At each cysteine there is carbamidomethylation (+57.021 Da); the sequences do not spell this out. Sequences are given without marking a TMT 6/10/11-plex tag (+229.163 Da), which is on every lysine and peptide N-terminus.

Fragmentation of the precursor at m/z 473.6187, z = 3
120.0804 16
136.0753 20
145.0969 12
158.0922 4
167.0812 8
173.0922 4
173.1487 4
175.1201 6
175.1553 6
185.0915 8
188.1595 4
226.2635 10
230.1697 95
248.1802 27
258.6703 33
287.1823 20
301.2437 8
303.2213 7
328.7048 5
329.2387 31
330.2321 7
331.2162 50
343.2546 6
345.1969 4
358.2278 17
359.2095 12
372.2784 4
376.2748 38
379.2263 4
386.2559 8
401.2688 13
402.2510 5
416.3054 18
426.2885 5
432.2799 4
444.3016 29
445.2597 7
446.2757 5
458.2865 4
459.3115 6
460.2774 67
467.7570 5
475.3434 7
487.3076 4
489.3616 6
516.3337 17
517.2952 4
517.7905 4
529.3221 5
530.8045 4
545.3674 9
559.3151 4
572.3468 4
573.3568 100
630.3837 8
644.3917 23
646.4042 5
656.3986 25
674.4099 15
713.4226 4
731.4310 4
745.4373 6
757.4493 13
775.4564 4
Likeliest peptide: VMLTTAGGT(-h2o)K (0.90)
PTMs: dehydration on T9; Chemical formula: C57[13C]8H113N13[15N]2O17S; Theoretical neutral mass: 1417.8369 Da; Share of listed intensity explained: 58%; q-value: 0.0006; Organism: Homo sapiens; Precursor neutral mass: 1417.834 Da; Residues the ladder does not order: none
Fragment ions: int TA-CO at 145.0969, int TA at 173.0922, intact tag at 230.1697, y3++ at 258.6703, y4++ at 287.1823, a1 at 301.2437, b1 at 329.2387, y1 at 376.2748, a2 at 432.2799, y2 at 459.3115, b2 at 460.2774, y3 at 516.3337, a3 at 545.3674, b3 at 573.3568, y5 at 644.3917, b4-H2O at 656.3986, b4 at 674.4099, y6 at 745.4373, b5-H2O at 757.4493, b5 at 775.4564

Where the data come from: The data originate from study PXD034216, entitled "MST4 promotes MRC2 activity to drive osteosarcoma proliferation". The sample under study is from Homo sapiens. Experimental condition: strain: SaOS-2; material: osteosarcoma cells; tmt mix: MST4 overexpression and empty vector control, three replicates each. The proteins were cleaved with trypsin. Peptides were fragmented with HCD and the spectra were recorded on Orbitrap Fusion.